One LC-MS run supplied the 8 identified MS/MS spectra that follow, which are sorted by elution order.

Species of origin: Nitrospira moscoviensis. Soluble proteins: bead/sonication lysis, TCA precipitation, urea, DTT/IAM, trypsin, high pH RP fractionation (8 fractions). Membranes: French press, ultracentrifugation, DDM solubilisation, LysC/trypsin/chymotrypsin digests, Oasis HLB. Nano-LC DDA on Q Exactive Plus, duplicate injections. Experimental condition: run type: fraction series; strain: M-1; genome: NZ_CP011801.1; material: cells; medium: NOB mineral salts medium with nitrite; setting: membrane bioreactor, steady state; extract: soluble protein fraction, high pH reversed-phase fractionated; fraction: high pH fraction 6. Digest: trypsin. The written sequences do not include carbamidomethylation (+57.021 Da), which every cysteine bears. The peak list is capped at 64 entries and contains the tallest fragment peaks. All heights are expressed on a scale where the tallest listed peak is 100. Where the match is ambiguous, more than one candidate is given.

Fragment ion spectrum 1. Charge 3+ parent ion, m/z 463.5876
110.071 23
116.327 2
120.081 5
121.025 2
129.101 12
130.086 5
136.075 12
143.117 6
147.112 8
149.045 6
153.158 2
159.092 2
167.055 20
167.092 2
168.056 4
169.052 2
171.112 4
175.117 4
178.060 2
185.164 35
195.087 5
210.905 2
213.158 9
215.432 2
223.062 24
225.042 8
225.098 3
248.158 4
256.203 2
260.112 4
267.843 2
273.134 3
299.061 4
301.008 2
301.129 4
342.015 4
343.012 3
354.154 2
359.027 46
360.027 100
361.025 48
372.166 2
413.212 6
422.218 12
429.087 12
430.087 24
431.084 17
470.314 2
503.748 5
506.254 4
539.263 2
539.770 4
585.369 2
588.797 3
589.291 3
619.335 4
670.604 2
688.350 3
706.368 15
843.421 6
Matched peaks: imm. H (110.071) | y1-H2O (129.101) | y1-NH3 (130.086) | imm. Y (136.075) | y1 (147.112) | a2 (185.164) | b2 (213.158) | y2 (248.158) | internal AYH (372.166) | y8-H2O^2 (413.212) | y8^2 (422.218) | y9^2 (503.748) | y5 (506.254) | y10^2 (539.263) | y11^2 (588.797) | y6 (619.335) | y7-H2O (688.350) | y7 (706.368) | y8 (843.421)
Shortlist:
1. VLVAYHSLSGNTK [99%]
Chemical formula: C62H101N17O19
Calculated mass: 1387.7460 Da
Residues whose order the peaks leave open: V1-L2, S9-N11

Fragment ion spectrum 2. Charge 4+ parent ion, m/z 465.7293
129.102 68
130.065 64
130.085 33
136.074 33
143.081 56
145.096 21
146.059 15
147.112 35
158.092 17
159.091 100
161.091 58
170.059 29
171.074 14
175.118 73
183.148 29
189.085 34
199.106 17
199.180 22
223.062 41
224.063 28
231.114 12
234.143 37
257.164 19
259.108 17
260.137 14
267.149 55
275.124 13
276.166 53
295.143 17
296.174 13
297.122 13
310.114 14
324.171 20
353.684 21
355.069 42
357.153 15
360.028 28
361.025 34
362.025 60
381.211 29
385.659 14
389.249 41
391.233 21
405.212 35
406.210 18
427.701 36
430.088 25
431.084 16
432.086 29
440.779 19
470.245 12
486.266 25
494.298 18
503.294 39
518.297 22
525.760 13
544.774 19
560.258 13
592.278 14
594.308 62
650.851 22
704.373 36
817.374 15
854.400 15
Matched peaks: y1-NH3 (158.092) | y1 (175.118) | a2 (267.149) | y2 (276.166) | b2 (295.143) | internal HGD (310.114) | y3 (389.249) | b7^2 (427.701) | y4-NH3 (486.266) | y4 (503.294) | b9-H2O^2 (525.760) | b10^2 (592.278) | b7 (854.400)
Shortlist:
1. FFLHHGDLTDSSNLTR [90%]
Chemical formula: C82H122N24O26
Calculated mass: 1858.8962 Da
Residues whose order the peaks leave open: L3-D7, L8-D10

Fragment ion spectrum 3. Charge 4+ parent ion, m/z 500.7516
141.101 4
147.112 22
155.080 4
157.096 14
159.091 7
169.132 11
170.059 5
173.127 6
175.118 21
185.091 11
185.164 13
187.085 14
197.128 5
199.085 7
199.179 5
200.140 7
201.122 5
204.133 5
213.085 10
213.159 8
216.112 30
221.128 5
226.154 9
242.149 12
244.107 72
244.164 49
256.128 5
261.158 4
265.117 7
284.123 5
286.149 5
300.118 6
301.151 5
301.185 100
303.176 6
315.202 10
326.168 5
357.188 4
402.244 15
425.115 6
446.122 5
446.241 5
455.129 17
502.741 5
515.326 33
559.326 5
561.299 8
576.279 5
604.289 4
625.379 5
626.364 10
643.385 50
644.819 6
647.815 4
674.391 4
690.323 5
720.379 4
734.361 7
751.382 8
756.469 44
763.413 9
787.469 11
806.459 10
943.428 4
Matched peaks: y1 (147.112) | a2 (157.096) | b2 (185.091) | y2-H2O (226.154) | y2 (244.164) | b3 (300.118) | y3 (315.202) | y4 (446.241) | y5 (559.326) | y13^2 (751.382) | y7 (763.413)
Shortlist:
1. SPDAKPVEEHFGFLMAPK [99%]
Chemical formula: C92H138N22O26S
Calculated mass: 1998.9873 Da
Residues whose order the peaks leave open: S1-P2, A4-K5, P6-F11, G12-F13
Another precursor seems to contribute: GWIQLVQR (2+), giving y1 (175.118) | b2 (244.107) | y2 (303.176) | b3 (357.188) | y3 (402.244) | y4 (515.326) | y5 (643.385) | y6 (756.469)

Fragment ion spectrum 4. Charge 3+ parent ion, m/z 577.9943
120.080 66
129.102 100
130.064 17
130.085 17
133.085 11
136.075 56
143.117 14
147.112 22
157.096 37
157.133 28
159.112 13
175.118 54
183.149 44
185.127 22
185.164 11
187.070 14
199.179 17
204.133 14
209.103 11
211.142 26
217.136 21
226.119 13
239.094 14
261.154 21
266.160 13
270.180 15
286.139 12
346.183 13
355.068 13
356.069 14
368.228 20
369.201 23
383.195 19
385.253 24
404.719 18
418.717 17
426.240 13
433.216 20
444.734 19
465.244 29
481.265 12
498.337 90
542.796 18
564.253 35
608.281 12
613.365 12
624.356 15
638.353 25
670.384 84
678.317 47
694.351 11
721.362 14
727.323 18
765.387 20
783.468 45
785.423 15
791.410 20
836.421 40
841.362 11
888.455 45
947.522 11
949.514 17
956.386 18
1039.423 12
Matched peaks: y1 (175.118) | b2 (266.160) | internal LGD (286.139) | y3-NH3 (368.228) | b7^2 (383.195) | y3 (385.253) | b8^2 (418.717) | y4 (498.337) | y5 (613.365) | y6 (670.384) | b6 (694.351) | b7 (765.387) | y7 (783.468) | b8 (836.421) | b9 (949.514)
Shortlist:
1. HKGEELAALLGDLPIR [98%]
Chemical formula: C77H130N22O23
Calculated mass: 1730.9679 Da
Residues whose order the peaks leave open: H1-K2, G3-L6, P14-I15
Another precursor seems to contribute: RFEMYNDTVLGFNK (3+), giving y1 (147.112) | y2 (261.154) | b3 (433.216) | y4 (465.244) | b4 (564.253) | b5 (727.323) | b6 (841.362) | b7 (956.386)

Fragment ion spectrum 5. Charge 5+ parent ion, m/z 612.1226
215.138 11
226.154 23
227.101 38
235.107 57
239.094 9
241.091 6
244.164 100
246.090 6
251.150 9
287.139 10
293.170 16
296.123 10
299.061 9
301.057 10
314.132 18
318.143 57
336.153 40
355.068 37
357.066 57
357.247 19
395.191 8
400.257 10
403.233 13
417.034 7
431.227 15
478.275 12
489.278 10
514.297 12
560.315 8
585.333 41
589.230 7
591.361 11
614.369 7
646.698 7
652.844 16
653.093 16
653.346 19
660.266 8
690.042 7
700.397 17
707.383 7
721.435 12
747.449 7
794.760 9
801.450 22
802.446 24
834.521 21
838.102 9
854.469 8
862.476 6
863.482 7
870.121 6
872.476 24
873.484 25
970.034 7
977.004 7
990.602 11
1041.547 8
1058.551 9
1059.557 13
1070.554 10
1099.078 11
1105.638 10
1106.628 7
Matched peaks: y2-H2O (226.154) | b2 (235.107) | y2 (244.164) | internal PES-H2O (296.123) | internal PES (314.132) | b3-H2O (318.143) | b3 (336.153) | y3 (357.247) | b4-H2O (431.227) | internal LNLH (478.275) | y18^3 (646.698) | y6 (721.435) | y22^3 (794.760) | y7 (834.521) | y15-NH3^2 (854.469) | y24^3 (870.121) | y9 (990.602) | y10 (1105.638)
Shortlist:
1. SFTLPESVEEGGVKAEYKDGVLNLHLPK [90%]
Chemical formula: C138H218N34O44
Calculated mass: 3055.5866 Da
Residues whose order the peaks leave open: S1-F2, P5-E6, S7-E10, G11-K18, G20-V21, N23-H25, P27-K28

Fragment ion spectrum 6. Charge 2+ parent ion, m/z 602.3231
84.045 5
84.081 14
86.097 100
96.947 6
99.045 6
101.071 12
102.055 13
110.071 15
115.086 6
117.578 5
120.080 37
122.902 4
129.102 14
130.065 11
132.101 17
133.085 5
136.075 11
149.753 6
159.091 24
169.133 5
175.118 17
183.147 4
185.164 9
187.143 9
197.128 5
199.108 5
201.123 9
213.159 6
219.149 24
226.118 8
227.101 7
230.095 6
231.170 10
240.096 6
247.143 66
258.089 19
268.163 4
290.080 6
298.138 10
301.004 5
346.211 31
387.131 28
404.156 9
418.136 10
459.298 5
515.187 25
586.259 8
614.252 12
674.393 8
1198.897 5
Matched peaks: imm. E-H2O (84.045) | imm. L/I (86.097) | imm. Q (101.071) | imm. E (102.055) | imm. F (120.080) | y1 (132.101) | y2-H2O (213.159) | a2 (219.149) | internal PC-CO (230.095) | y2 (231.170) | b2 (247.143) | internal PC (258.089) | internal CE (290.080) | b3 (346.211) | internal PCE (387.131) | internal CEQ (418.136) | b4 (459.298) | internal PCEQ (515.187)
Shortlist:
1. VFVLPCEQVI [99%]
Chemical formula: C56H90N12O15S
Calculated mass: 1202.6369 Da
Residues whose order the peaks leave open: V1-F2, P5-Q8

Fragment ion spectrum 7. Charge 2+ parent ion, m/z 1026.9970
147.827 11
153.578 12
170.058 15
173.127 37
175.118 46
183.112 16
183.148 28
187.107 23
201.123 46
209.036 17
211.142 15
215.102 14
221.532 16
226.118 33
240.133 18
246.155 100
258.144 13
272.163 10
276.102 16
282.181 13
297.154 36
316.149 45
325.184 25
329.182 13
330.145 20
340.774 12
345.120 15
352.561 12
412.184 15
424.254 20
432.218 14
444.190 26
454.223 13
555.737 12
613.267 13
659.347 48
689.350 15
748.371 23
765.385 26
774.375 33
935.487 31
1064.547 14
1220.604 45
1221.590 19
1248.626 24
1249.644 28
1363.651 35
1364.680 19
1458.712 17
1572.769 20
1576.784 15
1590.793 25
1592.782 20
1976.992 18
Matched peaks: a2 (173.127) | y1 (175.118) | b2-H2O (183.112) | b2 (201.123) | internal SVA-H2O (240.133) | y2 (246.155) | internal SVA (258.144) | b3 (316.149) | y4 (432.218) | b5-H2O (454.223) | y7 (765.385) | y9 (935.487) | y12 (1248.626) | y13 (1363.651)
Shortlist:
1. SLDVGAFDGQQGLFSVADAR [90%]
Chemical formula: C89H137N25O31
Calculated mass: 2051.9912 Da
Residues whose order the peaks leave open: S1-L2, V4-F7, G9-Q11, G12-L13, F14-V16, A17-D18

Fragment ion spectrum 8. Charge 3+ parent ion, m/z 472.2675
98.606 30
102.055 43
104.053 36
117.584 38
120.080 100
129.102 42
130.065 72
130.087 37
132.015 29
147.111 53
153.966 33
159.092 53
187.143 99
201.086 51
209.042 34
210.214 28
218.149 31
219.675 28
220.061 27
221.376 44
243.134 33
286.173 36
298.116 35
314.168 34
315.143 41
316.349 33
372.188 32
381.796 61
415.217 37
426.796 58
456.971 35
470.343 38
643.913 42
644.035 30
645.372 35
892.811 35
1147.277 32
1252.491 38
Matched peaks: imm. E (102.055) | y1-H2O (129.102) | y1-NH3 (130.087) | y1 (147.111) | imm. W (159.092) | a2 (187.143) | y2 (218.149) | b3 (286.173) | internal LAE (314.168) | b4 (415.217) | y5 (645.372)
Shortlist:
1. TLAELIEWQIAK [90%]
Chemical formula: C66H107N15O19
Calculated mass: 1413.7868 Da
Residues whose order the peaks leave open: T1-A3, L5-E7, W8-I10